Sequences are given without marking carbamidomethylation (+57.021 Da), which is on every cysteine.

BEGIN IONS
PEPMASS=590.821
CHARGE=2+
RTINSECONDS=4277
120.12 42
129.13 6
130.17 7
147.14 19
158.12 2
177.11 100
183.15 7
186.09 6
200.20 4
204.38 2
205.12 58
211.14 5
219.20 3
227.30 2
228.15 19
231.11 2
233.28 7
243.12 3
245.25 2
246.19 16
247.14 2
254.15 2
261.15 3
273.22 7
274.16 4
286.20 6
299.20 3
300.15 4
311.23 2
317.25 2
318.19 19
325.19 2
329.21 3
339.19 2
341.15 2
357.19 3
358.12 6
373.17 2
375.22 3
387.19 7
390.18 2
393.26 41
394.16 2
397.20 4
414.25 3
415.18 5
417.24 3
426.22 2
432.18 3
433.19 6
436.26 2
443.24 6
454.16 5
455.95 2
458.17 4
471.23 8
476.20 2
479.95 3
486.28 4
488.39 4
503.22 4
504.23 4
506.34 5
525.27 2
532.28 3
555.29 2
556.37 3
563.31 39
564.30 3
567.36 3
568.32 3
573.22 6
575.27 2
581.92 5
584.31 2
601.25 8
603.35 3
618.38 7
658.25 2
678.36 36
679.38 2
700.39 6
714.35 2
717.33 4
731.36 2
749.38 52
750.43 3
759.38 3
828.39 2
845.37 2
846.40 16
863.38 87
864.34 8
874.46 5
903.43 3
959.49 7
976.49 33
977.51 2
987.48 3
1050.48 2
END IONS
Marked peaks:
147.14  y1+ +K
246.19  y2+ +V
393.26  y3+ +F
506.34  y4+ +I
563.31  y5+ +G
678.36  y6+ +D
749.38  y7+ +A
863.38  y8+ +N
976.49  y9+ +L
205.12  b2+ +GF
318.19  b3+ +L
503.22  b5+ +NA
618.38  b6+ +D
129.13  y1-H2O+
228.15  y2-H2O+
846.40  y8-NH3+
959.49  y9-NH3+
300.15  b3-H2O+
414.25  b4-H2O+
415.18  b4-NH3+
486.28  b5-NH3+
601.25  b6-NH3+
658.25  b7-NH3+
177.11  a2+
120.12  imm(F)
394.16  y3+ isotope
564.30  y5+ isotope
679.38  y6+ isotope
750.43  y7+ isotope
864.34  y8+ isotope
977.51  y9+ isotope
First choice: GFLNADGIFVK
Probability correct: 99%
Competing matches: nothing close
Chemical formula: C56H85N13O15
Share of listed intensity explained: 73%
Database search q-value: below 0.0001
Organism: Salmonella phage

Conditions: Sample organism: Salmonella phage SPN3US. Conditions of this sample: material: cells; medium: M9CA medium with glucose. The digest was prepared with trypsin. Instrument used: Orbitrap Fusion Lumos. The fragment scans are low resolution (about ±0.5 m/z).